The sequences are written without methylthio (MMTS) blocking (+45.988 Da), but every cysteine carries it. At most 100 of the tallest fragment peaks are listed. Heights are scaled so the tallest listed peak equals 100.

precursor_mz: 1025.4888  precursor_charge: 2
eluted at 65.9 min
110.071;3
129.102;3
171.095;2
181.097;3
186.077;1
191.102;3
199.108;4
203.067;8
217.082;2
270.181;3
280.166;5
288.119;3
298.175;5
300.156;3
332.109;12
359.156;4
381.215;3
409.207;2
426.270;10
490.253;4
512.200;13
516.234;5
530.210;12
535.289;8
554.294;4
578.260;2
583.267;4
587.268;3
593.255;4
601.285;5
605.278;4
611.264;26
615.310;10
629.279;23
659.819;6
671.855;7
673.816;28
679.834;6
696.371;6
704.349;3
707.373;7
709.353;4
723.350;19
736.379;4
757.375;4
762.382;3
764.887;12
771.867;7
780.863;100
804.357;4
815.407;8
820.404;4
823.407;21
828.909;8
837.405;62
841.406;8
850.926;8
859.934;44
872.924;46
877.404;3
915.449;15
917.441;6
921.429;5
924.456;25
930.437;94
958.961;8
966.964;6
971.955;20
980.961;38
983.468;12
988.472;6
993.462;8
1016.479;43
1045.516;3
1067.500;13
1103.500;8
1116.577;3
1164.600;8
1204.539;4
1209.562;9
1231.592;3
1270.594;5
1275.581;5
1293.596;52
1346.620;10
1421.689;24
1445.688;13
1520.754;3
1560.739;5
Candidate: SDEPTVKPEPEHVDIADTA
ID confidence: confident, 99%
Bonds covered: 14 of 18
Protein: RIIa domain-containing protein (HPBE_LOCUS1863, A0A183F6S0)
Location: 358-376
Protein's organism: Heligmosomoides polygyrus
Peaks accounted for:
ion	m/z
imm. H	110.071
int. PT-H2O	181.097
y2+	191.102
int. PT	199.108
b2+	203.067
int. DT	217.082
int. PTV-H2O	280.166
y3-H2O+	288.119
int. PTV	298.175
int. DIA	300.156
b3+	332.109
y4-H2O+	359.156
int. PTVK	426.270
y5+	490.253
b5-H2O+	512.200
b5+	530.210
int. PEHVD	578.260
y6-H2O+	587.268
a6+	601.285
y6+	605.278
b6-H2O+	611.264
b6+	629.279
b12++	673.816
y7+	704.349
b13++	723.350
b7+	757.375
b14++	780.863
b15++	837.405
y8+	841.406
y16-H2O++	850.926
y16++	859.934
b16++	872.924
y17-H2O++	915.449
b17-H2O++	921.429
y17++	924.456
b17++	930.437
b18-H2O++	971.955
b18++	980.961
b9+	983.468
p-H2O++	1016.479
y10+	1067.500
b11+	1209.562
y12-H2O+	1275.581
y12+	1293.596
b12+	1346.620
y13+	1421.689
b13+	1445.688
y14+	1520.754

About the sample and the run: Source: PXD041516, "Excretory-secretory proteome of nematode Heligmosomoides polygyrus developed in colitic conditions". The sample derives from Heligmosomoides polygyrus bakeri. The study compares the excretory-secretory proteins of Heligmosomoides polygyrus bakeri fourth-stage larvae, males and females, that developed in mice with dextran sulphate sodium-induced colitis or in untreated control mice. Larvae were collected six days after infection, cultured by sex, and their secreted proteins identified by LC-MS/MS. Sample details: material: excretory-secretory products; time: L4 stage (6 days post infection). Protease used: trypsin. Measurements were performed with LTQ Orbitrap Elite as the instrument.